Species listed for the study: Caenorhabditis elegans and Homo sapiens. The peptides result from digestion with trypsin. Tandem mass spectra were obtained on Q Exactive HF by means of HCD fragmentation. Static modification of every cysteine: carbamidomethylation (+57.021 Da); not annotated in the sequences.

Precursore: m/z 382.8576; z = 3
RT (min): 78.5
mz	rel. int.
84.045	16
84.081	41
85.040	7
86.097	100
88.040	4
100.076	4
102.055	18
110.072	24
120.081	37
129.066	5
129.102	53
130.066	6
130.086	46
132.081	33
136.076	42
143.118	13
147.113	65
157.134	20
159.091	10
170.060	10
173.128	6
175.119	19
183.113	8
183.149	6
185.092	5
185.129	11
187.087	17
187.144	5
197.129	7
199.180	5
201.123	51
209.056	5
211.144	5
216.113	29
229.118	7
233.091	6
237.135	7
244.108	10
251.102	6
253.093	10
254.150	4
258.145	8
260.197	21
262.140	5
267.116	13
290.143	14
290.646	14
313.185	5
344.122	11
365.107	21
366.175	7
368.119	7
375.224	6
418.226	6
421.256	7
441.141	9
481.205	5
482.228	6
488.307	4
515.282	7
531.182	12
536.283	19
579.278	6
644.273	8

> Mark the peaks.
147.113 y1 +K, 260.197 y2 +I, 187.144 y3^2 +I, 488.307 y4 +D, 313.185 y5^2 +H, 244.108 b2 +GW, 129.102 y1-H2O, 130.086 y1-NH3, 216.113 a2, 366.175 internal HDI, 368.119 internal DHD, 481.205 internal DHDI, 531.182 internal YDHD, 84.081 immonium K-NH3, 86.097 immonium L/I, 88.040 immonium D, 110.072 immonium H, 136.076 immonium Y, 159.091 immonium W

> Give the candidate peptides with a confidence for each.
GWYDHDIIK (prob. 99%)

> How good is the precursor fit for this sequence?
The deviation from the calculated m/z of 382.8575 is +0.4 ppm.

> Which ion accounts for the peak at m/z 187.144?
The ion y3^2 gives the peak at m/z 187.144; it corresponds to the last 3 residues (IIK), charge 2+.

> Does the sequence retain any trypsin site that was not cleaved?
Missed cleavages: none.

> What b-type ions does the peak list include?
b2.